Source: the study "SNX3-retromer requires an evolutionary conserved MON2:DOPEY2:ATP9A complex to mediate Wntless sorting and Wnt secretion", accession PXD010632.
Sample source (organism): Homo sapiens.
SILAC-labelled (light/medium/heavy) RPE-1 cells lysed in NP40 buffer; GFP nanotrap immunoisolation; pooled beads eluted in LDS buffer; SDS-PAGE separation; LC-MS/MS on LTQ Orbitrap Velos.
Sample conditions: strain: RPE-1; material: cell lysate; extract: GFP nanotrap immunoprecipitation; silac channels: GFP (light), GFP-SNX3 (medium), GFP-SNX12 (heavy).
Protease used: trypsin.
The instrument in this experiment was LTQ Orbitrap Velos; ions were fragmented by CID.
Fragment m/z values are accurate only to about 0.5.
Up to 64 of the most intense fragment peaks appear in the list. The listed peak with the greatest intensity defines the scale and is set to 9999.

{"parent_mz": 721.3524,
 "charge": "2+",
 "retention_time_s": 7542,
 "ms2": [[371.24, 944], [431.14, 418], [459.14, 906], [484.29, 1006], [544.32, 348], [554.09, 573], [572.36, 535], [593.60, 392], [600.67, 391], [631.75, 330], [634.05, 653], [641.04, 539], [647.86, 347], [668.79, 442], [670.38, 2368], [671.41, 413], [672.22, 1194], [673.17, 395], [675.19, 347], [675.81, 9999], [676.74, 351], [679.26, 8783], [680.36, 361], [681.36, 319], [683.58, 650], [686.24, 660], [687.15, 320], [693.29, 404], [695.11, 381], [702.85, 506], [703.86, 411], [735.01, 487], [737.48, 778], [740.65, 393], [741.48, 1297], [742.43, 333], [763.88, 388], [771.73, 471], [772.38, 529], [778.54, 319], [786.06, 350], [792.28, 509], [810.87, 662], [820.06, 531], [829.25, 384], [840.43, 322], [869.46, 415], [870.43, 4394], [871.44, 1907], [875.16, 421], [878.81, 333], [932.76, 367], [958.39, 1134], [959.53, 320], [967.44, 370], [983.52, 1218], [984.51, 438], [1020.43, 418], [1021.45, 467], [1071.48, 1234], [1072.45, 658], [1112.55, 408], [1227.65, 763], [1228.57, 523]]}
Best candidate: DVDEIEAWISEK(+8.01)
Confidence: 99%
PTMs: a heavy SILAC label on K12
Mass error: +2.7 ppm
Bond coverage: 8 of 11
Organism: Homo sapiens
Assigned peaks:
mz,ion
371.24,y3+
484.29,y4+
670.38,y5+
741.48,y6+
870.43,y7+
983.52,y8+
1112.55,y9+
1227.65,y10+
459.14,b4+
572.36,b5+
772.38,b7+
958.39,b8+
1071.48,b9+
431.14,a4+
544.32,a5+
671.41,y5+ iso1
742.43,y6+ iso1
871.44,y7+ iso1
959.53,b8+ iso1
984.51,y8+ iso1
1072.45,b9+ iso1
1228.57,y10+ iso1